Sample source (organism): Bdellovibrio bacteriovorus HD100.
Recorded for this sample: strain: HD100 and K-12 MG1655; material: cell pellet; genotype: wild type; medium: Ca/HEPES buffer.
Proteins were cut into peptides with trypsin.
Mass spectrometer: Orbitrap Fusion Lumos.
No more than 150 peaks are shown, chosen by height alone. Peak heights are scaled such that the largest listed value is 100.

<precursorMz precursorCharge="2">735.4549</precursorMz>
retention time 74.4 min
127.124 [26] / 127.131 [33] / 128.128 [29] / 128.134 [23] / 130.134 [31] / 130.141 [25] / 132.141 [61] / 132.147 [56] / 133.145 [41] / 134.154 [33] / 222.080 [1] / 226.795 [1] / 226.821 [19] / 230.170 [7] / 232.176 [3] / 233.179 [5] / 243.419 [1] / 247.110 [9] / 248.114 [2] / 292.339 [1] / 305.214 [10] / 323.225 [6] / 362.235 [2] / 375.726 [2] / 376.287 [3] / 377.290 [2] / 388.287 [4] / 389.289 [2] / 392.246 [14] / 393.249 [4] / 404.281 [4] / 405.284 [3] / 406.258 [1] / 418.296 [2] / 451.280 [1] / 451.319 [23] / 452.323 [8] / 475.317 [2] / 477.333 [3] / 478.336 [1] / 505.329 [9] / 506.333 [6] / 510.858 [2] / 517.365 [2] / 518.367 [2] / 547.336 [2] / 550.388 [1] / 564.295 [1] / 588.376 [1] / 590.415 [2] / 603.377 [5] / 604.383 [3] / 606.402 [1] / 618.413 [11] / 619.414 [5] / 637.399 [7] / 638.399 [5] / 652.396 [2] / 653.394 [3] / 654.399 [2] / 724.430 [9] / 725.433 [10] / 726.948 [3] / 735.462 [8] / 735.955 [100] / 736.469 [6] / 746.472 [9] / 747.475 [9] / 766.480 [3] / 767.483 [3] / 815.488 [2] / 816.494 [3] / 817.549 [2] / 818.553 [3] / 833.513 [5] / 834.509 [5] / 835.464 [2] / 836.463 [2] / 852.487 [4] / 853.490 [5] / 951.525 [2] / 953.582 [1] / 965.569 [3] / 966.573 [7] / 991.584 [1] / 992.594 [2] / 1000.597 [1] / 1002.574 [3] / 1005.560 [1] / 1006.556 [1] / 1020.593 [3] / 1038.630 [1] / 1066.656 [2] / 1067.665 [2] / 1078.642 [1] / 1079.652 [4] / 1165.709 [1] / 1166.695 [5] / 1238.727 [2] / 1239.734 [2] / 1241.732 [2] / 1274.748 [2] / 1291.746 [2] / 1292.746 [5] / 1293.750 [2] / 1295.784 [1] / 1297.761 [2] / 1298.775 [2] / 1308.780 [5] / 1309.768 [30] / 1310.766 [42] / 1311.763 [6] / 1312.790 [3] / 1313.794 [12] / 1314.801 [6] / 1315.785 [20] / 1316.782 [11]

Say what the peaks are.
tag reporter 132.141, tag reporter 132.147, tag reporter 133.145, tag reporter 127.131, tag reporter 134.154, tag reporter 130.134, tag reporter 128.128, tag reporter 127.124, tag reporter 130.141, y1 451.319, tag reporter 128.134, b1 392.246, b3 618.413, whole tag 305.214, b2 505.329, y3 724.430, b4 746.472, y1 iso1 452.323, y2 637.399, b2 iso1 506.333, y2 iso1 638.399, b3 iso1 619.414, y4 852.487, b1 iso1 393.249, a2 477.333, y5 965.569, y4-NH3 835.464, y4-NH3 iso1 836.463, a3 590.415, b5-H2O 815.488, a2 iso1 478.336

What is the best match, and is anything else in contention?
  [+304.2071]-SILQSWK[+304.2071], 0.99